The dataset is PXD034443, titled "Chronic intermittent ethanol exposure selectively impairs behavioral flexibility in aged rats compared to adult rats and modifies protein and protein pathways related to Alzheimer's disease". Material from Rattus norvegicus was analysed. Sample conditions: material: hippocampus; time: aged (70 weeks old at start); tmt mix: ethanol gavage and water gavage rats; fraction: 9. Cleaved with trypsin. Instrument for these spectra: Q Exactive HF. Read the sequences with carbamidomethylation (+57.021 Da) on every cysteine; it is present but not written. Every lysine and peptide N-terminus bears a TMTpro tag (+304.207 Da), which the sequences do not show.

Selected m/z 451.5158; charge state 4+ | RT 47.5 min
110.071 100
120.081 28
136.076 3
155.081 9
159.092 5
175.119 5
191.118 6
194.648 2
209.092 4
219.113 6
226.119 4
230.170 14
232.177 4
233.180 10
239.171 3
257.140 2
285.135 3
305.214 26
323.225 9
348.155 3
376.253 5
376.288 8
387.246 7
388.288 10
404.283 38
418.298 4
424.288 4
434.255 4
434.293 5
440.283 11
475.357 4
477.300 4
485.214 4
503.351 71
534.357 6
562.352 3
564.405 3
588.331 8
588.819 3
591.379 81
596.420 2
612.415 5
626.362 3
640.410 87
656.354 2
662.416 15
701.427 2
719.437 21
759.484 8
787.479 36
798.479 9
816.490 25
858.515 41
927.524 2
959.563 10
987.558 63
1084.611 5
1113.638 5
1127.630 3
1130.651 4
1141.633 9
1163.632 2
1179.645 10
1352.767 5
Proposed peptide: VVHFAEPGAGT(-18.01)K, probability 90%
Modified residues: dehydration on T11 | Calculated monoisotopic mass: 1802.0336 Da | Precursor mass error: +0.3 ppm | Matched intensity: 83% | Bond coverage: 10 of 11 | Protein: Unconventional myosin-XVIIIa (Myo18a, D3ZFD0) | Organism: Rattus norvegicus | Measured neutral mass: 1802.034 Da | Order taken from the database: T11-K12
Marked peaks: y_2+ at 534.357; y_3+ at 591.379; y_4+ at 662.416; y_5+ at 719.437; y_6+ at 816.490; y_9+ at 1163.632; b_1+ at 404.283; b_2+ at 503.351; b_3+ at 640.410; b_4+ at 787.479; b_5+ at 858.515; b_6+ at 987.558; b_7+ at 1084.611; b_8+ at 1141.633; y_1-NH3+ at 434.293; y_5-H2O+ at 701.427; y_6-H2O+ at 798.479; y_7-H2O+ at 927.524; a_1+ at 376.288; a_2+ at 475.357; a_3+ at 612.415; a_4+ at 759.484; a_6+ at 959.563; a_8+ at 1113.638; internal PG at 155.081; internal FA-CO at 191.118; internal FA at 219.113; internal PGA at 226.119; internal HF-CO at 257.140; internal HF at 285.135; internal FAE at 348.155; internal HFAE at 485.214; imm. H at 110.071; imm. F at 120.081; intact tag at 305.214